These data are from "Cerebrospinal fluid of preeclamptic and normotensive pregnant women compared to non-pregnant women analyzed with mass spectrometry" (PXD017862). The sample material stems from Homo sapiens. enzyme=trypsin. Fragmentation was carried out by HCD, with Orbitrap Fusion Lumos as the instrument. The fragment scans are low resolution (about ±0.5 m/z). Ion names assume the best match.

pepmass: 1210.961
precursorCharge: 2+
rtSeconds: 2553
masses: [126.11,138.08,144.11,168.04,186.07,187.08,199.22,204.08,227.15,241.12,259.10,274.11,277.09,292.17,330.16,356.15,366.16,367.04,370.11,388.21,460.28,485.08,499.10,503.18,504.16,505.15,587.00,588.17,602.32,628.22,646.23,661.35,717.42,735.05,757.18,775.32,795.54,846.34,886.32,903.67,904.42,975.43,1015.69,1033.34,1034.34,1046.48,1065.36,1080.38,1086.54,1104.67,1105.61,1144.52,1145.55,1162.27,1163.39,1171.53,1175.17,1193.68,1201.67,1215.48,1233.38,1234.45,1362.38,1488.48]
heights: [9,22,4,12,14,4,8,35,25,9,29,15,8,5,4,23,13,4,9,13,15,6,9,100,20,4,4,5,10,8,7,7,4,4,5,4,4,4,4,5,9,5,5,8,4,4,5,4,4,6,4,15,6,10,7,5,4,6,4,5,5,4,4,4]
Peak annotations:
277.09: y(2)
503.18: y(4)
602.32: y(5)
259.10: b(2)
388.21: b(3)
646.23: b(5)
775.32: b(6)
904.42: b(7)
1033.34: b(8)
1162.27: b(9)
1233.38: b(10)
1362.38: b(11)
241.12: b(2)-H2O
370.11: b(3)-H2O
499.10: b(4)-H2O
628.22: b(5)-H2O
757.18: b(6)-H2O
886.32: b(7)-H2O
1144.52: b(9)-H2O
1215.48: b(10)-H2O
504.16: y(4) isotope
1034.34: b(8) isotope
1145.55: b(9)-H2O isotope
1163.39: b(9) isotope
1234.45: b(10) isotope
Leading candidate: EEEEEEEEEAEAGEEAVPEEE
Estimated confidence: high
Formula: C96H141N21O52
Calculated monoisotopic mass: 2419.9034 Da
Backbone bonds with an ion: 12 of 20
Peptide ends: one end was not made by the enzyme
Stretches of unproven order: A12-A16, P18-E19